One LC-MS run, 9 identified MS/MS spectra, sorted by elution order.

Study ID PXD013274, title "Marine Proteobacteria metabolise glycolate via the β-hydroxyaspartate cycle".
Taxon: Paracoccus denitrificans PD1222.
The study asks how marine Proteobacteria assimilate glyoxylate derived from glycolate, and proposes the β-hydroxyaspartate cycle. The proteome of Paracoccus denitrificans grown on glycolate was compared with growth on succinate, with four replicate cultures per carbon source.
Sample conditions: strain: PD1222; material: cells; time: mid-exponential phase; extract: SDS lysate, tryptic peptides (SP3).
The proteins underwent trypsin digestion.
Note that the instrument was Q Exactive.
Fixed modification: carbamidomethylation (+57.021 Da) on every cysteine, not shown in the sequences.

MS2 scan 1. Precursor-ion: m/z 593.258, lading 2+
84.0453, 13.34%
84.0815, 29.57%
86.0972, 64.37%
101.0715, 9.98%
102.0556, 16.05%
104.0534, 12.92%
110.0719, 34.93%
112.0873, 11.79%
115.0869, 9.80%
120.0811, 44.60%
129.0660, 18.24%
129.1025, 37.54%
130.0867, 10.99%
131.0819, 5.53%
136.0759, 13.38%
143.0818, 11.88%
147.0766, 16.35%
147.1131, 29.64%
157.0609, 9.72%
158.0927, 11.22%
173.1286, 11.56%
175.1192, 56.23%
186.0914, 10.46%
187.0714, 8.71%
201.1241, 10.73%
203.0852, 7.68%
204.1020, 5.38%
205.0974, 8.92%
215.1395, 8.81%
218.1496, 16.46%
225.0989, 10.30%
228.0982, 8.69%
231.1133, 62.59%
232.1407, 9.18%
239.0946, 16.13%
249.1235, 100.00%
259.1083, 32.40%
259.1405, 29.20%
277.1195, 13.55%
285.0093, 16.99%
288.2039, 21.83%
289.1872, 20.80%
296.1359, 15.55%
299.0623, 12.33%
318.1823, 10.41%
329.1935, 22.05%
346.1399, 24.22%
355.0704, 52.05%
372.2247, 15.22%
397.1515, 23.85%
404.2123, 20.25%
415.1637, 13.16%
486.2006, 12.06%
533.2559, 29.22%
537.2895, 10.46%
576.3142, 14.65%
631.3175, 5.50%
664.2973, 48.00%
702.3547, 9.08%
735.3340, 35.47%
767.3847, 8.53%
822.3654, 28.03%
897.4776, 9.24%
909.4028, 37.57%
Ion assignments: Imm-E-H2O (84.05) | Imm-K-NH3 (84.08) | a1 (102.06) | Imm-M (104.05) | Imm-F (120.08) | y1-H2O (129.10) | y1-NH3 (130.09) | y1 (147.11) | y2-NH3 (201.12) | y2 (218.15) | a2 (249.12) | b2-H2O (259.11) | b2 (277.12) | y3 (289.19) | b3-H2O (346.14) | y4 (404.21) | y5 (533.26) | y6 (664.30) | y7 (735.33) | y8 (822.37) | y9 (909.40)
ID: EFSSAMEDAAK
Match confidence: 0.99
Elemental formula: C49H76N12O20S
Source protein: Twin-arginine translocation protein, TatB subunit (Pden_0908, A1B0H5)
Measured neutral mass: 1184.501 Da

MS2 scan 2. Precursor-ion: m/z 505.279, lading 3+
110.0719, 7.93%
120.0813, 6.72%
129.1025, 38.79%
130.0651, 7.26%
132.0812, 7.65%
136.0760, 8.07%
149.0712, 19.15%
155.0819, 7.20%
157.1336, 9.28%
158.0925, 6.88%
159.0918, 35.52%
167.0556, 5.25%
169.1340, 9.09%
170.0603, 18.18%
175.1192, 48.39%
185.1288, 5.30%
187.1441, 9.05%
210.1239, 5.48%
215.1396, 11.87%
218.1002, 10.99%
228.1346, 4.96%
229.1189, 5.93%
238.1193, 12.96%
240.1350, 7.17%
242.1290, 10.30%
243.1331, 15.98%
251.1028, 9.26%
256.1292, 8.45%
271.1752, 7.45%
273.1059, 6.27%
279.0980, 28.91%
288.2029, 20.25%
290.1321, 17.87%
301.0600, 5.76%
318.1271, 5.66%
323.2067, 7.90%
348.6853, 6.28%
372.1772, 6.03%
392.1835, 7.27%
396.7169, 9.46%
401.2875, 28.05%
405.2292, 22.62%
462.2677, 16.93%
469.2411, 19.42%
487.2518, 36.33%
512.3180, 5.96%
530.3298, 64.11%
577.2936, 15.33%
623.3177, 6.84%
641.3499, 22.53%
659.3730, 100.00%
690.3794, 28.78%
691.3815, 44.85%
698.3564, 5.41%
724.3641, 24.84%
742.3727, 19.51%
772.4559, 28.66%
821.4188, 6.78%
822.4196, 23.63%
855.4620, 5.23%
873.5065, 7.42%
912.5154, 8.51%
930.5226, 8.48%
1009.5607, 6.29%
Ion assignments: PG internal (155.08) | y1-NH3 (158.09) | y1 (175.12) | TL-CO internal (187.14) | TL internal (215.14) | GTP-H2O internal (238.12) | b2-H2O (240.14) | LE internal (243.13) | GTP internal (256.13) | y2-NH3 (271.18) | y2 (288.20) | LEE internal (372.18) | y3 (401.29) | b5-H2O (469.24) | b5 (487.25) | y4-H2O (512.32) | y4 (530.33) | b7-H2O (623.32) | y5 (659.37) | b8-H2O (724.36) | b8 (742.37) | y6 (772.46) | b9 (855.46) | y7 (873.51) | y8-H2O (912.52) | y8 (930.52) | y9-H2O (1009.56)
ID: KEAGTPGTLEELIR
Match confidence: 0.99
Elemental formula: C65H112N18O23
Source protein: Cysteine--tRNA ligase (cysS, A1B9D5)
Measured neutral mass: 1512.815 Da

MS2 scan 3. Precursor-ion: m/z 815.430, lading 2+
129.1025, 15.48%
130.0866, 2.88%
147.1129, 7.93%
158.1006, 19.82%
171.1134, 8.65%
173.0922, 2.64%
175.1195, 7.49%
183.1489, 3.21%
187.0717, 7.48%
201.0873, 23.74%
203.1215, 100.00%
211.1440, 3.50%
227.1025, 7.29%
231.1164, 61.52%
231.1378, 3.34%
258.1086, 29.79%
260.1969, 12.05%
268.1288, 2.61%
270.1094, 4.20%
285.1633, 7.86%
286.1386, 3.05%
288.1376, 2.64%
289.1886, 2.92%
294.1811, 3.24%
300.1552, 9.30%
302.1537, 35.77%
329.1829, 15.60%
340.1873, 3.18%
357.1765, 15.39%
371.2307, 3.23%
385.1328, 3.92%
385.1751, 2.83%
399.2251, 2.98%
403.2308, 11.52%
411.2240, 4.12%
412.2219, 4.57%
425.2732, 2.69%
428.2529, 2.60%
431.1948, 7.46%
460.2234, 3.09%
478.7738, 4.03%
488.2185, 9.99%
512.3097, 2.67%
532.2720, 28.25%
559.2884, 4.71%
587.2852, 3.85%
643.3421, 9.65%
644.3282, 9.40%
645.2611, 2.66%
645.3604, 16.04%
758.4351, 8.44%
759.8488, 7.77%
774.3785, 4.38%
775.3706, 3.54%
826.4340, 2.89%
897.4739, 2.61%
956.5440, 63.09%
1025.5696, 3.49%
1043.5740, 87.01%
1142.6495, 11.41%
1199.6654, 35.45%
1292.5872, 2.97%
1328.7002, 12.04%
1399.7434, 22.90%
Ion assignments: y1-H2O (129.10) | y1-NH3 (130.09) | y1 (147.11) | VA internal (171.11) | AE-CO internal (173.09) | EG internal (187.07) | AE internal (201.09) | a2 (203.12) | b2 (231.12) | AEG internal (258.11) | EGV-H2O internal (268.13) | EGV internal (286.14) | y3 (289.19) | VAE internal (300.16) | b3 (302.15) | IEN internal (357.18) | SPTL internal (399.23) | y4 (403.23) | PTLI internal (425.27) | b4 (431.19) | a5 (460.22) | y9++ (478.77) | b5 (488.22) | y5 (532.27) | a6 (559.29) | b6 (587.29) | y6 (645.36) | y7 (758.44) | y9 (956.54) | y10-H2O (1025.57) | y10 (1043.57) | y11 (1142.65) | y12 (1199.67) | y13 (1328.70) | y14 (1399.74)
ID: MVAEGVSPTLIENAAK
Match confidence: 0.99
Elemental formula: C70H120N18O24S
Source protein: 3-hydroxyacyl-CoA dehydrogenase (Pden_2871, A1B611)
Measured neutral mass: 1628.845 Da

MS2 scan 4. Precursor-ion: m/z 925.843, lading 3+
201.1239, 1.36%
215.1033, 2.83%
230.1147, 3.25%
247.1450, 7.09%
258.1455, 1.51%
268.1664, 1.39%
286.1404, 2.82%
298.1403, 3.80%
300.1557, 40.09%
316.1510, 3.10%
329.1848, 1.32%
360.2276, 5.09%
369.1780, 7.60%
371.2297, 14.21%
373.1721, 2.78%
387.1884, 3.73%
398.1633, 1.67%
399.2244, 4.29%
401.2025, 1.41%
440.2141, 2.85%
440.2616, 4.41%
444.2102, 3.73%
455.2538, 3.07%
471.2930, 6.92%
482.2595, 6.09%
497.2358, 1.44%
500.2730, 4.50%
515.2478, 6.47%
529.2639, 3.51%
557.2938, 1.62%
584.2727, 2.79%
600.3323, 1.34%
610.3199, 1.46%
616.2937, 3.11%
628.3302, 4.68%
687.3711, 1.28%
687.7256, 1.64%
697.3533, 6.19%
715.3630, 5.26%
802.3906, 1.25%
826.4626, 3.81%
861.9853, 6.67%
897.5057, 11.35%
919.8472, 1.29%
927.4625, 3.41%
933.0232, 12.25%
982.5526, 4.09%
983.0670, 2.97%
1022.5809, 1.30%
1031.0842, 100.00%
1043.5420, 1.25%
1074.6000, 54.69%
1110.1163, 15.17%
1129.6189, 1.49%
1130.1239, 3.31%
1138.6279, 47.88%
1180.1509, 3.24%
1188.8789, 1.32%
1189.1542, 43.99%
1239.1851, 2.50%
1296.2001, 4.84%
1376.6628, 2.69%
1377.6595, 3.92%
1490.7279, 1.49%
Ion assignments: VT internal (201.12) | DV internal (215.10) | TQ internal (230.11) | VTG internal (258.15) | PVA internal (268.17) | ADV internal (286.14) | DVT-H2O internal (298.14) | b3 (300.16) | DVT internal (316.15) | VTGA internal (329.18) | a4 (371.23) | DVTG internal (373.17) | ADVT internal (387.19) | b4 (399.22) | y4 (440.26) | b5-H2O (482.26) | b5 (500.27) | b6 (557.29) | a7 (600.33) | b7-H2O (610.32) | b7 (628.33) | a8 (687.37) | b8-H2O (697.35) | b8 (715.36) | y17++ (826.46) | y18++ (861.99) | y19++ (897.51) | precursor-H2O+++ (919.85) | y20++ (933.02) | y21++ (982.55) | y22++ (1031.08) | y23++ (1074.60) | y24++ (1110.12) | y25-H2O++ (1129.62) | y25-NH3++ (1130.12) | y25++ (1138.63) | y26-H2O++ (1180.15) | y26++ (1189.15) | y28++ (1296.20)
ID: IADVTGASPVAAATQTAAVAAIAGTRPPAR
Match confidence: 0.90
Elemental formula: C119H203N37O39
Source protein: ErfK/YbiS/YcfS/YnhG family protein (Pden_2106, A1B3V4)
Measured neutral mass: 2774.507 Da

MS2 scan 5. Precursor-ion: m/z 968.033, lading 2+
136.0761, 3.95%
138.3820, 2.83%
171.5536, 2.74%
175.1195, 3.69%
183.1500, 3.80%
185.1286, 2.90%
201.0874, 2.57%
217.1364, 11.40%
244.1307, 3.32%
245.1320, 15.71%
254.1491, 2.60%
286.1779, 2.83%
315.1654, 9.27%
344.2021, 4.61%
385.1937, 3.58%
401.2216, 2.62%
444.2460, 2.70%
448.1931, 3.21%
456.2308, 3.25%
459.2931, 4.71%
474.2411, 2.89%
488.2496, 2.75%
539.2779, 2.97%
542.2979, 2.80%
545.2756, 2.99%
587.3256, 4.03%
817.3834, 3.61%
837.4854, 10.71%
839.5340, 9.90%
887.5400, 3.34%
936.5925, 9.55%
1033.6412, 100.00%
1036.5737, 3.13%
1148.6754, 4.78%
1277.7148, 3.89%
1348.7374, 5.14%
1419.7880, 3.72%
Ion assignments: LA internal (185.13) | AE internal (201.09) | a2 (217.14) | TAA internal (244.13) | b2 (245.13) | TAAA internal (315.17) | b3 (344.20) | y4 (459.29) | b6 (587.33) | y8 (839.53) | y9 (936.59) | y10 (1033.64) | y11 (1148.68) | y12 (1277.71) | y13 (1348.74) | y14 (1419.79)
ID: IMVTAAAEDPPGPLLAQLK
Match confidence: 0.99
Elemental formula: C87H147N21O26S
Source protein: Protein-L-isoaspartate O-methyltransferase (pcm, A1B5M0)
Measured neutral mass: 1934.051 Da

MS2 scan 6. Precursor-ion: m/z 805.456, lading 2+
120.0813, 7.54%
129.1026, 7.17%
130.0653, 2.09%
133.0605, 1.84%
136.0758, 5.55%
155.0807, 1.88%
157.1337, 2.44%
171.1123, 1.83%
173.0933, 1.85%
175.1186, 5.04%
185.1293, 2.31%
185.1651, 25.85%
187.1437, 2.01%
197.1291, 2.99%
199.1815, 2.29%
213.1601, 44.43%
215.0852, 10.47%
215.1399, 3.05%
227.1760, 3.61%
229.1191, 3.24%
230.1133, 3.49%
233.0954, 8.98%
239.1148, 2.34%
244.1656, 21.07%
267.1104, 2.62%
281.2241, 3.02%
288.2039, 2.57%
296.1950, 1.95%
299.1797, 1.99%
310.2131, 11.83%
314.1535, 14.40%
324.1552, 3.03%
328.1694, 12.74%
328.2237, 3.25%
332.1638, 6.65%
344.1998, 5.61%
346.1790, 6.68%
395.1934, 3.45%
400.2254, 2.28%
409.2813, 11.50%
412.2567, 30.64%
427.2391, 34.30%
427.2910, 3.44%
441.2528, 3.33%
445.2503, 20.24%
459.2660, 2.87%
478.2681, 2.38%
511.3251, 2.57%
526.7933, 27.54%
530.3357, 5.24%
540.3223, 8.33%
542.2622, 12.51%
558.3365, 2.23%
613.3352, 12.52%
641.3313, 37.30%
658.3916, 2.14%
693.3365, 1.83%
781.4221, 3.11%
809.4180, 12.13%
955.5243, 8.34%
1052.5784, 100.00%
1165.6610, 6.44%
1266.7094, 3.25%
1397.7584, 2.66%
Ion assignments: Imm-F (120.08) | y1-H2O (129.10) | a2 (185.17) | TL-CO internal (187.14) | VP internal (197.13) | b2 (213.16) | MT-H2O internal (215.09) | TL internal (215.14) | MT internal (233.10) | y2 (244.17) | VMT-H2O internal (314.15) | PPE internal (324.16) | MTL-H2O internal (328.17) | VMT internal (332.16) | b3 (344.20) | MTL internal (346.18) | PPEA internal (395.19) | y4 (412.26) | b4-H2O (427.24) | b4 (445.25) | y9++ (478.27) | y5 (511.33) | y10++ (526.79) | a5 (530.34) | b5-H2O (540.32) | PPEAF internal (542.26) | b5 (558.34) | PPEAFV internal (641.33) | y6 (658.39) | y9 (955.52) | y10 (1052.58) | y11 (1165.66) | y12 (1266.71) | y13 (1397.76)
ID: IVMTLPPEAFVPAPK
Match confidence: 0.99
Elemental formula: C77H124N16O19S
Source protein: Ribosomal RNA small subunit methyltransferase A (rsmA, A1B0G4)
Measured neutral mass: 1608.897 Da

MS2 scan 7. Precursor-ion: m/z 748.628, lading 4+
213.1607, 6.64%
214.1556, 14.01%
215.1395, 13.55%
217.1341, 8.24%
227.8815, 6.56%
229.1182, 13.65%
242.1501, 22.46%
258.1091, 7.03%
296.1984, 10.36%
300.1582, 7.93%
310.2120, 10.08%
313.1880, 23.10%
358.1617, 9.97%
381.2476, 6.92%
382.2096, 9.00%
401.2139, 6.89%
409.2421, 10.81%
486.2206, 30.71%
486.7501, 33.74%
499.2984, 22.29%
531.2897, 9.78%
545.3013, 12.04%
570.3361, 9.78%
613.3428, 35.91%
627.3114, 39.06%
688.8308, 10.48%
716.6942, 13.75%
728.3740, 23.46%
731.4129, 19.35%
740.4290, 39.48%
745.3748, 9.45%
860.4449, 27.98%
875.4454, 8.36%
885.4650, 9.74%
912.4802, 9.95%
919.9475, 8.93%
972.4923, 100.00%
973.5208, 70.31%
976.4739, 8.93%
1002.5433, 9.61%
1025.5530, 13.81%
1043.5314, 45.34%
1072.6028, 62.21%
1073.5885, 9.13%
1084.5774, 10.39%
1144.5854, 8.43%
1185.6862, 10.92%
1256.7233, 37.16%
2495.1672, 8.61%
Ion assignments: b2 (229.12) | b3 (358.16) | PGLN internal (382.21) | b4 (486.22) | y8++ (486.75) | y4 (499.30) | y5 (613.34) | y6 (728.37) | y7 (875.45) | y8 (972.49) | y9 (1043.53)
ID: LDEQPGLNVGYLAYNTTVAPFDNPQVR
Match confidence: 0.90
Elemental formula: C134H203N35O43
Source protein: Extracellular solute-binding protein, family 5 (Pden_1671, A1B2M4)
Measured neutral mass: 2990.483 Da
Looks chimeric with: QLAIVLESVGLAER (2+), giving b2 (242.15) | b3 (313.19) | y5 (545.30) | y8 (860.44) | y10 (1072.60) | y11 (1185.69) | y12 (1256.72)

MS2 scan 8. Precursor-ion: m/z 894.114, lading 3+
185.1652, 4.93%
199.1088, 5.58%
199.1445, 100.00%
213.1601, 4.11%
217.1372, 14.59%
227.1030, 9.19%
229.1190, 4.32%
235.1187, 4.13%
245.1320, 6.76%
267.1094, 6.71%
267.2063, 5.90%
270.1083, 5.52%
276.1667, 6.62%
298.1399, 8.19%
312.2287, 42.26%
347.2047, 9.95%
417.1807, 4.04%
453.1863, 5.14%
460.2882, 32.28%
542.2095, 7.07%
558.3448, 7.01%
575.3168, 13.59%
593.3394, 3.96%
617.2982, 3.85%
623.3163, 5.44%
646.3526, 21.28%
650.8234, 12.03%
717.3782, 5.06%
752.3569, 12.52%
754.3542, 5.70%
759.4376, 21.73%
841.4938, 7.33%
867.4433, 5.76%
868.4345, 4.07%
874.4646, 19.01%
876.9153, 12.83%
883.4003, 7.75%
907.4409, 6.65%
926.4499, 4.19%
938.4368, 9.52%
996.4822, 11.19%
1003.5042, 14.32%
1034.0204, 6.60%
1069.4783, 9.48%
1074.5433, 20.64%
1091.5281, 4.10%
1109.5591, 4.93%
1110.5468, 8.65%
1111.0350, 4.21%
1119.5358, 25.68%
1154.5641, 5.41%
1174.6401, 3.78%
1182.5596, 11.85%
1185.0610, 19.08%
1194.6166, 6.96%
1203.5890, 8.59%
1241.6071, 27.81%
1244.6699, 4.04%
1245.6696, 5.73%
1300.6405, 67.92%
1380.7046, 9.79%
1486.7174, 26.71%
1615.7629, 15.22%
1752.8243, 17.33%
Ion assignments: VL-CO internal (185.17) | PE-CO internal (199.11) | b2 (199.14) | VL internal (213.16) | LM-CO internal (217.14) | PE internal (227.10) | DL internal (229.12) | LM internal (245.13) | HE internal (267.11) | y2 (276.17) | PEA internal (298.14) | b3 (312.23) | y3 (347.20) | LMGD internal (417.18) | HEW internal (453.19) | y4 (460.29) | PEAED internal (542.21) | y5 (575.32) | y6 (646.35) | y12++ (650.82) | y7 (759.44) | y8 (874.46) | y15++ (876.92) | y16++ (926.45) | y9 (1003.50) | y10 (1074.54) | b20++ (1111.04) | y20++ (1119.54) | y21++ (1185.06) | b11 (1194.62) | y11 (1203.59) | y22++ (1241.61) | y12 (1300.64) | b12 (1380.70) | y13 (1486.72) | y14 (1615.76) | y15 (1752.82)
ID: VVLMGDTLVHEWPEAEDLADIATR
Match confidence: 0.99
Elemental formula: C118H186N30O39S
Source protein: Malate dehydrogenase (Oxaloacetate-decarboxylating) (NADP(+)), Phosphate acetyltransferase (Pden_0848, A1B0B6)
Measured neutral mass: 2679.320 Da

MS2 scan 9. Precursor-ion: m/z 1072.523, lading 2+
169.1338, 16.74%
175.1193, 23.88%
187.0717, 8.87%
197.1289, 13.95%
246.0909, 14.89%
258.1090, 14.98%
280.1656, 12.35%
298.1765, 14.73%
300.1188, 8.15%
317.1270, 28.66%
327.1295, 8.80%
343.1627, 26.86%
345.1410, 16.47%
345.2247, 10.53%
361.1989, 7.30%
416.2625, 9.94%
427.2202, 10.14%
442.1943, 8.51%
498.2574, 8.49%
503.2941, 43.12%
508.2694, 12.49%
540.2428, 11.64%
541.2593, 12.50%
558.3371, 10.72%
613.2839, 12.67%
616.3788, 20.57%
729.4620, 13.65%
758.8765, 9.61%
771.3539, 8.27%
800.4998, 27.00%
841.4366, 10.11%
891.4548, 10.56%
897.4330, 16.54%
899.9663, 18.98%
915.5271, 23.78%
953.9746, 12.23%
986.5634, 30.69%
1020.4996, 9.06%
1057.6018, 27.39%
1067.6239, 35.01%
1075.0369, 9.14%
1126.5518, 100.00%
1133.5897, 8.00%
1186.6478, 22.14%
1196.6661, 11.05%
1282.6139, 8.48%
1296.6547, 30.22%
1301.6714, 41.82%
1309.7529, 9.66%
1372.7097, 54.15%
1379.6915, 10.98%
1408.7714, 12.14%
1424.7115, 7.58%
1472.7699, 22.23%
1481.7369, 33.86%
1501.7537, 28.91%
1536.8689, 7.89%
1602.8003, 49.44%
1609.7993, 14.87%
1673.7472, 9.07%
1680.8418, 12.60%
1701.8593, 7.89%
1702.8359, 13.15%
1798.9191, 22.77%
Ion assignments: PV-CO internal (169.13) | y1 (175.12) | b2 (187.07) | PV internal (197.13) | b3 (258.11) | PVT-H2O internal (280.17) | PVT internal (298.18) | b4-H2O (327.13) | b4 (345.14) | y3 (345.22) | y4 (416.26) | PVTE internal (427.22) | b5 (442.19) | PVTEA internal (498.26) | y5 (503.29) | b6 (541.26) | PVTEAD internal (613.28) | y6 (616.38) | y7 (729.46) | b8 (771.35) | y8 (800.50) | y18-NH3++ (891.45) | y18++ (899.97) | y9 (915.53) | y10 (986.56) | y11 (1057.60) | y12 (1186.65) | y13 (1301.67) | y14 (1372.71) | y15 (1501.75) | y16 (1602.80) | y17 (1701.86) | y18 (1798.92)
ID: ADASPVTEADEAADALISAGLR at M+1
Match confidence: 0.90
Elemental formula: C89H147N25O36
Measured neutral mass: 2143.031 Da (M+1 peak)
Looks chimeric with: MNAFAQGQGLPGMGYIFWR (2+), giving b2 (246.09) | b3 (317.13) | y2 (361.20) | y3 (508.27) | y6 (841.44) | y9 (1126.55) | y11 (1296.65) | y12 (1424.71) | y13 (1481.74) | y14 (1609.80) | y15 (1680.84)